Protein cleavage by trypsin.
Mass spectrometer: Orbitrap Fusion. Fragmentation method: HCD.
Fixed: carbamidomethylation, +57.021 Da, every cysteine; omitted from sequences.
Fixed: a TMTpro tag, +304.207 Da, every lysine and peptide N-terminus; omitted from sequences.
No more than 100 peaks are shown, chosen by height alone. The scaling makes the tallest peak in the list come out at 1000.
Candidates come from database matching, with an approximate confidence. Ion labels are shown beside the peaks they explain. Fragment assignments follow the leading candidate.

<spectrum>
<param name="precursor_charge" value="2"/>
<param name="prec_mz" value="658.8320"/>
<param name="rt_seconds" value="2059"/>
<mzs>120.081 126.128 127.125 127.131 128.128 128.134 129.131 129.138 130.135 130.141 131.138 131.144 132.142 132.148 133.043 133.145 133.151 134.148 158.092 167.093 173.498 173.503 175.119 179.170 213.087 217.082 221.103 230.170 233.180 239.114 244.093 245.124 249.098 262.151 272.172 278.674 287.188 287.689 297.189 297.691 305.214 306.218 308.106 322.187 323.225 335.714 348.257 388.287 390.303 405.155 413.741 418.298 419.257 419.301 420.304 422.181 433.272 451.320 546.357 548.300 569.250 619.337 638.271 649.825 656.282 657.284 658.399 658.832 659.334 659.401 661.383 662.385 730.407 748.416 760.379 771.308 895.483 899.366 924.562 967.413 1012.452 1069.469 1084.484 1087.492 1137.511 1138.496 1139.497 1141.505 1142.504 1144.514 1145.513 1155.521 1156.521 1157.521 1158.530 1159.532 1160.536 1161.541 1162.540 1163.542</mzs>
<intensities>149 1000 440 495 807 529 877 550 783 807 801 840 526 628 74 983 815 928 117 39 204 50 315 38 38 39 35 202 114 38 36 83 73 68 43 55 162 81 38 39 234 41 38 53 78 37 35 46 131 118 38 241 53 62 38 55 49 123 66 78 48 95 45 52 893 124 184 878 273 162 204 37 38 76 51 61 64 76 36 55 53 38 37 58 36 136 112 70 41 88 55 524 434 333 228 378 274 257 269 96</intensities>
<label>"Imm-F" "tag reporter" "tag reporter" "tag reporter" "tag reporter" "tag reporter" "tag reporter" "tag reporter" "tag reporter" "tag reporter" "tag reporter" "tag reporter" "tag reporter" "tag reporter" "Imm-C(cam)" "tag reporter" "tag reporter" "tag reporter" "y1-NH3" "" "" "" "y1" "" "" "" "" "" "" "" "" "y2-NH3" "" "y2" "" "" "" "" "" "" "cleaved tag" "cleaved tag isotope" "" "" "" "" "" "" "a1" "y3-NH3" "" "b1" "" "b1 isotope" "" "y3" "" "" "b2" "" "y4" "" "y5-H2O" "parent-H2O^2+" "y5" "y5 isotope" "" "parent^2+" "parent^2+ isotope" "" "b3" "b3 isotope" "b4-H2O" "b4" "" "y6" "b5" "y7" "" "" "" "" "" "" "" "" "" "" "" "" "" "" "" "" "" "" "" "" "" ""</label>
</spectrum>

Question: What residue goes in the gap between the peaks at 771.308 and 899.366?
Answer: The two peaks differ by 128.058; this matches glutamine (Q), residue mass 128.059.

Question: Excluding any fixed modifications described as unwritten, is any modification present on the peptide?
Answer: None to report.

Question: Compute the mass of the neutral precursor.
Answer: From (m/z − 1.00728) × 2 we get 1315.649 Da.

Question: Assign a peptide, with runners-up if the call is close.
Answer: LQDSFCSR (prob. 99%)